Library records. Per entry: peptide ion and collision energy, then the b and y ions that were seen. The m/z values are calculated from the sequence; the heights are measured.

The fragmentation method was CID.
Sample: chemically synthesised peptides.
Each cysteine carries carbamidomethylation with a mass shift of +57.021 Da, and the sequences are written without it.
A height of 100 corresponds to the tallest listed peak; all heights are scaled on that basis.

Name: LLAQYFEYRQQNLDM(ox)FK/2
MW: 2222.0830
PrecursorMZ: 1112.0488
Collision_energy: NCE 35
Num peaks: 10
441.22 29 y3
998.96 29 y15 2+
1184.61 29 b9
1195.59 14 y9
1312.67 29 b10
1358.65 29 y10
1440.73 43 b11
1554.77 29 b12
1667.85 43 b13
1782.88 100 b14

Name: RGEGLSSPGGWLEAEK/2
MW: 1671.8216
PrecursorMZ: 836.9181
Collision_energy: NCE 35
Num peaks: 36
276.16 7 y2
343.17 10 b3
347.19 30 y3
400.19 4 b4
449.72 2 b10 2+
476.24 23 y4
513.28 17 b5
537.27 3 y10 2+
542.76 12 b11 2+
580.78 3 y11 2+
589.32 26 y5
599.30 15 b12 2+
600.31 26 b6
663.83 22 b13 2+
687.34 81 b7
699.34 14 b14 2+
730.36 3 y14 2+
758.87 3 y15 2+
763.87 11 b15 2+
775.40 13 y6
784.39 5 b8
841.42 5 b9
889.44 8 y8
898.44 36 b10
986.49 58 y9
1073.53 14 y10
1084.52 82 b11
1160.56 12 y11
1197.60 75 b12
1273.64 3 y12
1326.64 100 b13
1330.66 22 y13
1397.68 52 b14
1459.71 2 y14
1516.73 6 y15
1526.72 73 b15

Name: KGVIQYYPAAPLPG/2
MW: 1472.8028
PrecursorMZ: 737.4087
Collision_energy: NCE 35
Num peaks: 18
383.23 21 y4
398.28 2 b4
454.27 5 y5
526.33 1 b5
546.30 7 b10 2+
622.36 19 y7
651.37 50 b12 2+
689.40 5 b6
699.89 9 b13 2+
785.42 4 y8
852.46 22 b7
948.48 1 y9
949.51 2 b8
1020.55 10 b9
1076.54 1 y10
1091.59 84 b10
1188.64 1 b11
1301.73 100 b12

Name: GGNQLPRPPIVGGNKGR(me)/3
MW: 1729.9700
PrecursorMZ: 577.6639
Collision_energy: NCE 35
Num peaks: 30
229.09 2 b3
246.16 2 y2
301.67 5 y6 2+
351.21 4 y7 2+
357.15 4 b4
374.25 2 y3
407.75 2 y8 2+
410.72 1 b8 2+
456.27 3 y9 2+
459.25 3 b9 2+
470.24 7 b5
488.29 3 y4
504.80 15 y10 2+
515.79 3 b10 2+
545.32 6 y5
565.33 9 b11 2+
567.29 1 b6
593.84 2 b12 2+
602.34 11 y6
622.35 1 b13 2+
631.38 100 y12 2+
687.92 34 y13 2+
701.41 7 y7
723.39 4 b7
743.42 4 b15 2+
751.95 7 y14 2+
771.93 1 b16 2+
808.97 1 y15 2+
1008.59 2 y10
1030.58 1 b10

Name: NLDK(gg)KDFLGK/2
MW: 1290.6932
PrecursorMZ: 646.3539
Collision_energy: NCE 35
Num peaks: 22
204.13 22 y2
228.13 11 b2
317.22 14 y3
343.16 7 b3
354.21 2 y6 2+
464.29 71 y4
475.28 80 y7 2+
532.79 100 y8 2+
544.79 2 b8 2+
573.30 6 b9 2+
579.31 40 y5
585.30 21 b4
589.33 82 y9 2+
707.41 34 y6
713.39 8 b5
828.42 36 b6
949.55 38 y7
975.49 12 b7
1064.57 51 y8
1088.57 48 b8
1145.59 15 b9
1177.66 1 y9